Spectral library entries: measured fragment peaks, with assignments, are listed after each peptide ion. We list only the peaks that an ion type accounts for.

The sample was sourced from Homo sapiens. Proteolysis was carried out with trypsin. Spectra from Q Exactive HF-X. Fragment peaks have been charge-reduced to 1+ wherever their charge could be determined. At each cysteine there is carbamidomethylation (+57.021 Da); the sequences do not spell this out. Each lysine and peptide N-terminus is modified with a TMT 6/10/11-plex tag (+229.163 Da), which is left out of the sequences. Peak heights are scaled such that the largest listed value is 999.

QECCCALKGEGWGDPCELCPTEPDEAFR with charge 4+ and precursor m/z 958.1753
102.055	16	Imm-E
120.081	11	Imm-F
133.043	90	Imm-C(cam)
159.092	25	Imm-W
171.113	19	int(PT-CO)
175.119	75	y1
181.097	38	int(PT-H2O)
199.107	22	int(PT)
213.087	23	int(DP)
230.096	52	int(PC-CO)
230.170	84	whole tag
244.108	10	int(GW)
258.091	103	int(PC)
290.080	28	int(EC)
310.140	35	int(PTE-H2O)
322.187	17	y2
328.150	18	int(PTE)
330.233	11	a1
342.129	16	int(EPD)
358.228	33	b1
359.137	29	int(WGD)
387.133	129	int(PCE)
393.224	46	y3
403.165	14	int(CEL)
413.166	20	int(PDEA)
472.222	11	int(LCPT)
487.271	31	b2
500.217	35	int(PCEL)
522.267	117	y4
531.247	41	y9++
637.293	15	y5
647.302	28	b3
717.320	16	y6-NH3
734.346	281	y6
807.332	14	b4
863.388	54	y7
964.436	65	y8
967.363	17	b5
1038.400	34	b6
1043.476	43	y9-H2O
1061.489	503	y9
1151.481	24	b7
1203.511	25	y10-H2O
1204.495	12	y10-NH3
1221.519	144	y10
1334.604	34	y11
1480.746	31	a8
1508.741	249	b8
1565.762	47	b9
1666.811	39	a10
1694.805	213	b10
1751.826	130	b11
1909.911	105	a12
1937.906	111	b12
1994.926	80	b13
2091.941	72	b14-H2O
2109.954	999	b14
2339.044	34	a16
2367.037	47	b16
2468.079	59	a17
2496.078	154	b17
2581.165	12	a18
2609.161	34	b18
Chance of being right: 99%

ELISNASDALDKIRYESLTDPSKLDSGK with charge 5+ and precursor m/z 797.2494
102.055	11	Imm-E
136.076	28	Imm-Y
202.083	13	int(SN)
230.170	172	whole tag
331.218	22	a1
359.213	65	b1
376.276	51	y1
433.298	24	y2
472.297	92	b2
520.330	155	y3
585.382	112	b3
635.357	55	y4
654.404	20	b4-H2O
672.414	53	b4
770.462	38	int(PSKLD)
786.457	82	b5
793.850	52	precursor-NH3^5
794.049	75	precursor-NH3^5 isotope
794.250	61	precursor-NH3^5 2nd isotope
794.450	48	precursor-NH3^5 3rd isotope
857.491	72	b6
1059.553	101	b8
1192.733	12	y7
1271.775	16	y8-H2O
1289.785	999	y8
1358.702	43	b11
1404.815	17	y9
1505.863	28	y10
1705.973	27	y12
1985.147	34	b14
1998.081	21	y14
2249.259	15	y16-H2O
2267.261	12	y16
2277.253	54	b16
2346.268	130	b17-H2O
2624.526	294	y17
2676.434	72	b20-NH3
2693.444	813	b20
2739.551	53	y18
2852.640	56	y19
2923.676	366	y20
3038.701	85	y21
3107.713	12	y22-H2O
3125.734	117	y22
3397.848	50	y25
3462.899	209	b25
3510.933	30	y26
3624.007	74	y27
Chance of being right: 99%

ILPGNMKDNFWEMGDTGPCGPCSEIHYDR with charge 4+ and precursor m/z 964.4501
104.053	82	Imm-M
110.071	127	Imm-H
133.043	91	Imm-C(cam)
159.092	196	Imm-W
175.119	331	y1
230.170	951	whole tag
290.146	139	y2
315.112	208	int(GPC)
315.259	189	a1
343.254	474	b1
453.209	372	y3
456.338	586	b2
590.268	565	y4
703.352	225	y5
832.395	115	y6
919.427	254	y7
1079.457	144	y8
1176.510	657	y9
1212.755	152	b7
1233.529	730	y10
1327.781	394	b8
1393.560	210	y11
1441.824	466	b9
1490.614	463	y12
1547.637	146	y13
1560.899	317	a10
1588.893	999	b10
1746.978	253	a11
1774.969	458	b11
1904.012	817	b12
2035.057	307	b13
2092.077	115	b14
2207.106	620	b15
2347.154	123	b17-H2O
2365.173	328	b17
Chance of being right: 99%